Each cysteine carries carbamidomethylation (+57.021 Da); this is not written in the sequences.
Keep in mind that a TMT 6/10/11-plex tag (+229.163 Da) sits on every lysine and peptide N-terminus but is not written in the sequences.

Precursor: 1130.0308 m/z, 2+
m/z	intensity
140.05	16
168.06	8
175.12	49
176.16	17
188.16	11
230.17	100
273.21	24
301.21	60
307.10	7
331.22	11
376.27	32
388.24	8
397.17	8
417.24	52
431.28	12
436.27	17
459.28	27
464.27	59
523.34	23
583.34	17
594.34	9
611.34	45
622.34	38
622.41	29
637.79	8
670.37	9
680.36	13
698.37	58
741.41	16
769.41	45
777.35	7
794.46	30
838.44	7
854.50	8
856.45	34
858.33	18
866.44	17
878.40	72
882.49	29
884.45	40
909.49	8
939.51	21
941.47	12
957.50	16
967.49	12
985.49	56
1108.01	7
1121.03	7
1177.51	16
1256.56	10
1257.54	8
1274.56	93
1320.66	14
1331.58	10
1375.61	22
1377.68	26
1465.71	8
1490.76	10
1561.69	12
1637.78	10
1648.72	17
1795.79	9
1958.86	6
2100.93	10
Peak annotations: 175.12 = y(1) +R, 417.24 = y(3) +IE, 777.35 = y(7), 878.40 = y(8) +T, 1177.51 = y(11) +PSD, 1274.56 = y(12) +P, 637.79 = y(12)^2, 1375.61 = y(13) +T, 1561.69 = y(14) +W, 1648.72 = y(15) +S, 1795.79 = y(16) +F, 1958.86 = y(17) +Y, 301.21 = b(1) +A, 464.27 = b(2) +Y, 611.34 = b(3) +F, 698.37 = b(4) +S, 884.45 = b(5) +W, 985.49 = b(6) +T, 1256.56 = y(12)-H2O, 1257.54 = y(12)-NH3, 680.36 = b(4)-H2O, 866.44 = b(5)-H2O, 967.49 = b(6)-H2O, 273.21 = a(1), 436.27 = a(2), 583.34 = a(3), 670.37 = a(4), 856.45 = a(5), 957.50 = a(6), 1121.03 = parent-H2O^2, 397.17 = int(PPSD), 230.17 = tag ion
Candidates: {"AYFSWTPPSDTGGMDIER": 0.99}
Calculated mass: 2258.0517 Da; Precursor mass error: -2.0 ppm; Bonds covered: 11 of 17; Source protein: Uncharacterized protein (NEMVEDRAFT_v1g241555, A7RYG2); Stretches of unproven order: P8-D10, G12-D15, I16-E17

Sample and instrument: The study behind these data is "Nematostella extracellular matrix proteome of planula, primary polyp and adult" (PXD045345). The sample comes from Nematostella vectensis. The sample: material: decellularized mesoglea (extracellular matrix). Digest: trypsin. Spectra from Q Exactive.